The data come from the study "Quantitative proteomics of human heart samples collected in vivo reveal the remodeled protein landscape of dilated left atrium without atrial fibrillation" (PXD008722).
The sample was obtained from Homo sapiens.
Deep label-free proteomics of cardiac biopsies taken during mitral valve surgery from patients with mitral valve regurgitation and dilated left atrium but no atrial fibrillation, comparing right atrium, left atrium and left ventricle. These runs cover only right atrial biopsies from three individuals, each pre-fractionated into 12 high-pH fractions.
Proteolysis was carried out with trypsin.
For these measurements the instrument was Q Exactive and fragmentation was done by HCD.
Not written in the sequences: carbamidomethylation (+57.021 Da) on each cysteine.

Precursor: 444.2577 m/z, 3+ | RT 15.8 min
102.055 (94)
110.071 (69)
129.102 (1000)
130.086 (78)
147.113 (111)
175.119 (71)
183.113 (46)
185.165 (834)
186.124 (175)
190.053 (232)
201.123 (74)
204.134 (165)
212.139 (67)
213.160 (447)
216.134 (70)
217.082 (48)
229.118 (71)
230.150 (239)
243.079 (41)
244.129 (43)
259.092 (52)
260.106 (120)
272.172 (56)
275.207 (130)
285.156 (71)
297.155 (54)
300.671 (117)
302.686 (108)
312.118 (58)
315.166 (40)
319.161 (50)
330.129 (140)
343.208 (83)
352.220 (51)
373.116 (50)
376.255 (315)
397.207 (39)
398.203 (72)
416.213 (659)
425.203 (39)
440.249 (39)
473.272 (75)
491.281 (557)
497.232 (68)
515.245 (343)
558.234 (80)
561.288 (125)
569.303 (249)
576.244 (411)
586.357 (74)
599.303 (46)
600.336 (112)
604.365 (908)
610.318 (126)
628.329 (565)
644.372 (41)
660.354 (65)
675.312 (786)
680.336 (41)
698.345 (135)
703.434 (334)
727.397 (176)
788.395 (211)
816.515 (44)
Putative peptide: GKEEALVLDTKK - 0.99
Molecular formula: C58H103N15O20
Theoretical neutral mass: 1329.7504 Da
Mass error: +0.7 ppm
Matched intensity: 48%
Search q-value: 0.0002
Source protein: Protein unc-45 homolog B (UNC45B, Q8IWX7)
Species: Homo sapiens
Neutral mass: 1329.751 Da
Order taken from the database: G1-K2, E4-A5
What each peak is: 129.102 is y1-18, 604.365 is y5, 628.329 is b6, 491.281 is y4, 515.245 is b5, 703.434 is y6, 376.255 is y3, 727.397 is b7, 186.124 is b2, 330.129 is int EEA, 275.207 is y2, 610.318 is b6-18, 600.336 is a6, 147.113 is y1, 302.686 is y5^2+, 102.055 is imm E, 130.086 is y1-17, 473.272 is y4-18, 586.357 is y5-18, 497.232 is b5-18, 312.118 is int EEA-18, 297.155 is b3-18, 352.220 is y6^2+, 816.515 is y7, 315.166 is b3